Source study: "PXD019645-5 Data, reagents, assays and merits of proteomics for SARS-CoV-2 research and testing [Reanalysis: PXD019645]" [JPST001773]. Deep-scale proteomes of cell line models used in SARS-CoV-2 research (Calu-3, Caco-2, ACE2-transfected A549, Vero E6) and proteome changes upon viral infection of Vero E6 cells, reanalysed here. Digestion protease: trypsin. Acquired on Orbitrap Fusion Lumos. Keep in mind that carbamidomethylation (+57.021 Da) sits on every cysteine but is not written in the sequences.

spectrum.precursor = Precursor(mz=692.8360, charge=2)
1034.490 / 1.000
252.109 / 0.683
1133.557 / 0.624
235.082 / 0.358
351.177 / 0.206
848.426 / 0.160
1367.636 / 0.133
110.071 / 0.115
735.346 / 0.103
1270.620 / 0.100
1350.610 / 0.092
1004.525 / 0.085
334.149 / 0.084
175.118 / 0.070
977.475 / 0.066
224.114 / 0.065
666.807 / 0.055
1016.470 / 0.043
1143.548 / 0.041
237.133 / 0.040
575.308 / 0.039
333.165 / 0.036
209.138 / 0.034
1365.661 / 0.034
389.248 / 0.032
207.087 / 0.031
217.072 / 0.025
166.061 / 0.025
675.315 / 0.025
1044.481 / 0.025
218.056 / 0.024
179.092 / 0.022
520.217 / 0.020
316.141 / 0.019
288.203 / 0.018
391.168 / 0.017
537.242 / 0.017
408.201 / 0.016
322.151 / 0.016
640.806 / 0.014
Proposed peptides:
1. NHVGELCGETLR: 0.99
Formula: C56H93N19O20S; Monoisotopic mass: 1383.6565 Da; Precursor mass error: +0.7 ppm
Assignments:
1034.490 / 1.000 "y9+"
252.109 / 0.683 "b2+"
1133.557 / 0.624 "y10+"
235.082 / 0.358 "b2-NH3+"
351.177 / 0.206 "b3+"
848.426 / 0.160 "y7+"
1367.636 / 0.133 "?"
110.071 / 0.115 "Imm-H"
735.346 / 0.103 "y6+"
1270.620 / 0.100 "y11+"
1350.610 / 0.092 "?"
1004.525 / 0.085 "?"
334.149 / 0.084 "b3-NH3+"
175.118 / 0.070 "y1+"
977.475 / 0.066 "y8+"
224.114 / 0.065 "a2+"
666.807 / 0.055 "?"
1016.470 / 0.043 "y9-H2O+"
1143.548 / 0.041 "?"
237.133 / 0.040 "int(HV)"
575.308 / 0.039 "y5+"
333.165 / 0.036 "b3-H2O+"
209.138 / 0.034 "int(HV-CO)"
1365.661 / 0.034 "?"
389.248 / 0.032 "y3+"
207.087 / 0.031 "?"
217.072 / 0.025 "?"
166.061 / 0.025 "?"
675.315 / 0.025 "?"
1044.481 / 0.025 "?"
218.056 / 0.024 "?"
179.092 / 0.022 "?"
520.217 / 0.020 "b5-NH3+"
316.141 / 0.019 "?"
288.203 / 0.018 "y2+"
391.168 / 0.017 "b4-NH3+"
537.242 / 0.017 "b5+"
408.201 / 0.016 "b4+"
322.151 / 0.016 "?"
640.806 / 0.014 "?"